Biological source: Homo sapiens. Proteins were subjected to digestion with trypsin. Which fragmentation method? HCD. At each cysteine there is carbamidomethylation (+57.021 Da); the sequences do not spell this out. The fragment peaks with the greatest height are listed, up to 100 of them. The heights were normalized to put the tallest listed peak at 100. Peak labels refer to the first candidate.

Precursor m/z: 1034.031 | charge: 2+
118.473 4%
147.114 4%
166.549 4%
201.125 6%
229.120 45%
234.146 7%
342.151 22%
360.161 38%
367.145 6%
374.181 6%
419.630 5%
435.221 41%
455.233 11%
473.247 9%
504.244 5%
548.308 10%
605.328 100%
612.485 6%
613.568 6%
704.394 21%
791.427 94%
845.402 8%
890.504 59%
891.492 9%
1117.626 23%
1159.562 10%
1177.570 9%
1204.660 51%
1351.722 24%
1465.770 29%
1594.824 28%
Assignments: y1 at 147.114, a2 at 201.125, b2 at 229.120, y2 at 234.146, b3-H2O at 342.151, b3 at 360.161, y4 at 435.221, b4-H2O at 455.233, b4 at 473.247, y5 at 548.308, y6 at 605.328, y7 at 704.394, y8 at 791.427, b7-H2O at 845.402, y9 at 890.504, y11 at 1117.626, b10-H2O at 1159.562, b10 at 1177.570, y12 at 1204.660, y13 at 1351.722, y14 at 1465.770, y15 at 1594.824
Proposed peptide: EVMLENFSNLVSVGLSNSK (confidence 99%)
Formula: C89H147N23O31S
Protein: Zinc finger protein 829 (ZNF829, Q3KNS6)
Location: 62-80
Species: Homo sapiens
Order not shown by the fragments: E1-V2, N9-L10, S16-N17